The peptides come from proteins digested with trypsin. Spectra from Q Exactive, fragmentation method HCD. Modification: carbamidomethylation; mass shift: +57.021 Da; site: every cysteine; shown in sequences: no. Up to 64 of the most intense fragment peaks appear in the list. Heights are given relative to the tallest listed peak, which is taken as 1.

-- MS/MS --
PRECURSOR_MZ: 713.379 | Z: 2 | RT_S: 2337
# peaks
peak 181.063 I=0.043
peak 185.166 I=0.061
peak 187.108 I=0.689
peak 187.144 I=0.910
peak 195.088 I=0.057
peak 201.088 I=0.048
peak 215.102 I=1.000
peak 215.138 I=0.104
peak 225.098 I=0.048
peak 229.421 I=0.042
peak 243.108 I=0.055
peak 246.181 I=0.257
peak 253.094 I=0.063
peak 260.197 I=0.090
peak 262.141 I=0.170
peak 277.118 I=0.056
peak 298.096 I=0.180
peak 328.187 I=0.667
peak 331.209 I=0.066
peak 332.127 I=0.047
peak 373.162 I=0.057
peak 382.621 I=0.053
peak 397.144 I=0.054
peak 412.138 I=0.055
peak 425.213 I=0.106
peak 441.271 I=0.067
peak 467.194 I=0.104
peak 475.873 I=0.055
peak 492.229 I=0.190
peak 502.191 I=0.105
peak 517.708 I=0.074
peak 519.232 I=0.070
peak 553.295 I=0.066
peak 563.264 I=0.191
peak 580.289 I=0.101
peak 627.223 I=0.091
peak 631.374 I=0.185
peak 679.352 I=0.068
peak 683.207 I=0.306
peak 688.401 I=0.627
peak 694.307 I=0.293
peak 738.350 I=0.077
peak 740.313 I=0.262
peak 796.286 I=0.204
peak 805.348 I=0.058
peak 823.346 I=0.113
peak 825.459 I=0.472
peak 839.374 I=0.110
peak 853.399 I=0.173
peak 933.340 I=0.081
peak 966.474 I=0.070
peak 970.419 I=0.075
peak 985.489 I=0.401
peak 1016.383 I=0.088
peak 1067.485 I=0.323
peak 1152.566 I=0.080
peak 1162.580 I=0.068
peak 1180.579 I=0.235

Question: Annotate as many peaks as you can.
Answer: 246.181 -> y2, 631.374 -> y7, 688.401 -> y8, 825.459 -> y9, 985.489 -> y10, 215.102 -> b2, 328.187 -> b3, 441.271 -> b4, 1067.485 -> b11, 1180.579 -> b12, 187.108 -> a2, 195.088 -> int. HG, 298.096 -> int. CH, 412.138 -> int. CHGG

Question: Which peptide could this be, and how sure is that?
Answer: DVLLCHGGTGGLVK - 99%
Looks chimeric with: TIQNFEMATEDK, charge 2, m/z 713.83; its peaks: 215.138 -> b2, 262.141 -> y2, 492.229 -> y4, 563.264 -> y5, 694.307 -> y6, 823.346 -> y7, 970.419 -> y8